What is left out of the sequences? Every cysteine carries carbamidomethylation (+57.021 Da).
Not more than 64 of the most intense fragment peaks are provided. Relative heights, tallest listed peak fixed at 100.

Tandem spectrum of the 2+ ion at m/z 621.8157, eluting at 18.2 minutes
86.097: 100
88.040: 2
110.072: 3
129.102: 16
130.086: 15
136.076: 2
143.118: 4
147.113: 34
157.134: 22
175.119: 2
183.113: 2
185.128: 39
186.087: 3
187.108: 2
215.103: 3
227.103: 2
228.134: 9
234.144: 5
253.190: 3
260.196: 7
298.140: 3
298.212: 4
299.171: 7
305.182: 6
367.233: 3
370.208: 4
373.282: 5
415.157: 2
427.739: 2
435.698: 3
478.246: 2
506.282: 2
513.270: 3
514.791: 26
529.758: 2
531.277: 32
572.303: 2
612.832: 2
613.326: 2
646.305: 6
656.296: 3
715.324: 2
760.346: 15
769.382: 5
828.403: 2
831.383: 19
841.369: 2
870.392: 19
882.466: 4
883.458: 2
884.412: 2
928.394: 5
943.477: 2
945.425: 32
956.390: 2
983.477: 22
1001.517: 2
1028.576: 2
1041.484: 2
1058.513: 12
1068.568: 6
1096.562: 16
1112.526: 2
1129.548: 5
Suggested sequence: IAINANDPEASK
Posterior probability: 90%
Close rivals: none found
Precursor mass error: -6.7 ppm
Bond coverage: 10 of 11
Protein: Inorganic pyrophosphatase 2, mitochondrial (PPA2, Q9H2U2)
Protein's organism: Homo sapiens
Observed mass: 1241.617 Da
Assigned peaks: imm. L/I at 86.097, imm. D at 88.040, y(1)-H2O at 129.102, y(1)-NH3 at 130.086, y(1) at 147.113, a(2) at 157.134, b(2) at 185.128, int(NA) at 186.087, int(PE) at 227.103, int(IN) at 228.134, y(2) at 234.144, int(PEA) at 298.140, b(3) at 298.212, int(AIN) at 299.171, y(3) at 305.182, int(AINA) at 370.208, int(NAND) at 415.157, y(5)-H2O at 513.270, y(10)²⁺ at 529.758, y(5) at 531.277, y(6) at 646.305, y(7) at 760.346, y(8) at 831.383, y(9)-NH3 at 928.394, y(9) at 945.425, y(10)-NH3 at 1041.484, y(10) at 1058.513, y(11)-NH3 at 1112.526, y(11) at 1129.548

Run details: Sample organism: Homo sapiens. Sample conditions: run type: fraction series; strain: Hep3B; material: cells; health: hepatocellular carcinoma; method: Q Exactive, data-dependent LC-MS/MS; fraction: fraction 20. Fragmentation used: HCD.